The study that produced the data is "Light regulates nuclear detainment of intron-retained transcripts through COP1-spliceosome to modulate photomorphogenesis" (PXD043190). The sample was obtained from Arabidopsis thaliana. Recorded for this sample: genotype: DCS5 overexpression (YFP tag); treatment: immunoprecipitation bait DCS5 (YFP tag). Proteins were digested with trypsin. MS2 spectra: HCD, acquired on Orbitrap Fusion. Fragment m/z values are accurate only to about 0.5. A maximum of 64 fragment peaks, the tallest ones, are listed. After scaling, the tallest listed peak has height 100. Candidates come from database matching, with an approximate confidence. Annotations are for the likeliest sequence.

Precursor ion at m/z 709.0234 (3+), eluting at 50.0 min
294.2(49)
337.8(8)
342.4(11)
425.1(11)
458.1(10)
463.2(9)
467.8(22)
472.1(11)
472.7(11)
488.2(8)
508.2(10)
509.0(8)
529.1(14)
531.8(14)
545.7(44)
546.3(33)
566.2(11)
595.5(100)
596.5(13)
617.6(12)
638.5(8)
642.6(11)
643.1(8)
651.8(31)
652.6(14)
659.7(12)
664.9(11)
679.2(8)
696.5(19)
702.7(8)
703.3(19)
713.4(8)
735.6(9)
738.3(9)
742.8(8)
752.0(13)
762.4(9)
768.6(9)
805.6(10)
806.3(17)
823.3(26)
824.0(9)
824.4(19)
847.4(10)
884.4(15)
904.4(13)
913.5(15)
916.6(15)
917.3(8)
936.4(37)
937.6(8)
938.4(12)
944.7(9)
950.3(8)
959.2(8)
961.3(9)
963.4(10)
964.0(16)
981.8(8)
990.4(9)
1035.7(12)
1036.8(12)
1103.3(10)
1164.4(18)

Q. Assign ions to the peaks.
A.
ion	m/z
y2	294.2
y4	508.2
y7	823.3
y8	936.4
y9	1035.7
y10	1164.4
y15++	884.4
y17++	963.4
b9	961.3
b10++	545.7
b11++	595.5
b17++	916.6
b18++	990.4
b12++ or y11++	651.8
b8-H2O or y7-NH3	806.3
y8 isotope	937.6

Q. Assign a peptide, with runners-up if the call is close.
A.
1. AQTGHEISHEVLISDVDFK - 99%

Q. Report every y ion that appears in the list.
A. y2, y4, y7, y8, y9, y10, y15 and y17.